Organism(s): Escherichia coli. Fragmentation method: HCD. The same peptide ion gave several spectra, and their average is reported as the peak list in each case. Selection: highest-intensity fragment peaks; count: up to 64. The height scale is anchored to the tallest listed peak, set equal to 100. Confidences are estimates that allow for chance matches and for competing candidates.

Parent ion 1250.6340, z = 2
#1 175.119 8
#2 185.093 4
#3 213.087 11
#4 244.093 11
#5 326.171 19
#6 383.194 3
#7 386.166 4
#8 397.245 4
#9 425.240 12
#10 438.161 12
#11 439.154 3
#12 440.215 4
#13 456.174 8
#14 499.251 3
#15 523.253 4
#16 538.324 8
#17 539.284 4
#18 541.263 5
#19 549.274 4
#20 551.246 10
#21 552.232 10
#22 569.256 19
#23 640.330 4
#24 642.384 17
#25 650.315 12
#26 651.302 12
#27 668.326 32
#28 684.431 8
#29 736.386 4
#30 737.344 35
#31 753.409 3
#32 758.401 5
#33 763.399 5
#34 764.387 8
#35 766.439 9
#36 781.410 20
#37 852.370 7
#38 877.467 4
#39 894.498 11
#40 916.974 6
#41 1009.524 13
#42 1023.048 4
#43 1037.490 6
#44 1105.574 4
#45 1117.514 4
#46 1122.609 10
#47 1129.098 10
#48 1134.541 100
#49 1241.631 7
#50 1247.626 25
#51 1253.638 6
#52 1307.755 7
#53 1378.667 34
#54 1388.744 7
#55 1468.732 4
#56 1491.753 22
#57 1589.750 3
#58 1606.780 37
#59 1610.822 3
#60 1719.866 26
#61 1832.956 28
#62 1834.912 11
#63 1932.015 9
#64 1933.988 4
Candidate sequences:
  ENPDLVLLDIMLPGKDGMTIC[Carbamidomethyl]R (0.99)
Mods: carbamidomethylation on C21
Chemical formula: C107H182N28O34S3
Monoisotopic mass: 2499.2535 Da
Explained intensity: 86%
Cleavages seen: 14 of 21
Protein: Transcriptional regulatory protein RstA (rstA, P52108)
Protein positions: 44-65
Species: Escherichia coli
Fragment matches: 1134.541 -> y10, 1606.780 -> y14, 737.344 -> y6, 1378.667 -> y12, 668.326 -> b6, 1832.956 -> y16, 1719.866 -> y15, 1247.626 -> y11, 1491.753 -> y13, 781.410 -> b7, 569.256 -> b5, 326.171 -> int. PDL, 1009.524 -> b9, 651.302 -> b6-NH3, 425.240 -> int. PDLV, 650.315 -> b6-H2O, 438.161 -> b4-H2O, 244.093 -> b2, 894.498 -> b8, 213.087 -> int. PD, 551.246 -> b5-H2O, 1122.609 -> b10, 1129.098 -> y20^2, 552.232 -> b5-NH3, 1932.015 -> y17, 456.174 -> b4, 175.119 -> y1, 538.324 -> int. PDLVL, 764.387 -> b7-NH3, 852.370 -> y7, 1241.631 -> precursor-H2O^2, 1037.490 -> y9, 1253.638 -> b11, 916.974 -> y16^2, 541.263 -> a5, 763.399 -> b7-H2O, 1117.514 -> y10-NH3, 640.330 -> a6, 1933.988 -> b18-H2O, 877.467 -> b8-NH3, 440.215 -> int. NPDL, 1023.048 -> y18^2, 1105.574 -> b10-NH3, 185.093 -> int. PD-CO, 753.409 -> a7, 1589.750 -> y14-NH3